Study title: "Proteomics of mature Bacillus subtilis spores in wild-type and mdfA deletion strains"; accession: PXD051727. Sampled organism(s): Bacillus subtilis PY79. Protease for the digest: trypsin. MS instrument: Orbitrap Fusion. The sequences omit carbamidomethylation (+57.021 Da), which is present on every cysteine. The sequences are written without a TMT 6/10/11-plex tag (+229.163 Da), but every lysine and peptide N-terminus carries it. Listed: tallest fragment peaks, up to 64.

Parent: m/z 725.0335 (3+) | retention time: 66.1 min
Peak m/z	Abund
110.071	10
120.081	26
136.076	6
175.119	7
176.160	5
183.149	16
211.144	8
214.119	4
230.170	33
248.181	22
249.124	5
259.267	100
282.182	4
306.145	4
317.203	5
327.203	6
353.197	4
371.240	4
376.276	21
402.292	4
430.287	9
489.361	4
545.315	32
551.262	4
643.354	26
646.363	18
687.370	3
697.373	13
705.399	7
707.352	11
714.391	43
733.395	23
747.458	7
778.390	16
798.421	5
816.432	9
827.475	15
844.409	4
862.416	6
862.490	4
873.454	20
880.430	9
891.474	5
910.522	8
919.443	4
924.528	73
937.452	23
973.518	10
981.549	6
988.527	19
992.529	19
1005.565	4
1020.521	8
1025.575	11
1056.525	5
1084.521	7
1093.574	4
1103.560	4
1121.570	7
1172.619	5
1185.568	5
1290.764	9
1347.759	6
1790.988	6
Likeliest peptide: SIDTSM[Oxidation]GFTPLAGVAM[Oxidation]GTR - 0.99
PTMs: oxidation on M6 and oxidation on M16
Elemental formula: C89[13C]4H154N23[15N]O31S2
Calculated monoisotopic mass: 2172.0758 Da
Error: +1.3 ppm
Intensity explained: 60%
Bonds covered: 14 of 18
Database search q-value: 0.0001
Source protein: Acetate kinase (ackA, P37877)
Observed mass: 2172.079 Da
Annotation: Imm-F = 120.081; y_1 = 175.119; whole tag = 230.170; PLA internal = 282.182; GFT internal = 306.145; b_1 = 317.203; a_2 = 402.292; b_2 = 430.287; b_3 = 545.315; y_5 = 551.262; y_7-CH4SO = 643.354; b_4 = 646.363; a_5 = 705.399; y_7 = 707.352; y_8-CH4SO = 714.391; b_5 = 733.395; y_8 = 778.390; b_6-CH4SO = 816.432; y_9-CH4SO = 827.475; b_6-H2O = 862.416; b_7-CH4SO = 873.454; b_6 = 880.430; y_9 = 891.474; b_7-H2O = 919.443; y_10-CH4SO = 924.528; b_7 = 937.452; y_10 = 988.527; b_8-CH4SO = 1020.521; y_11-CH4SO = 1025.575; a_8 = 1056.525; b_8 = 1084.521; b_9-CH4SO = 1121.570; b_9 = 1185.568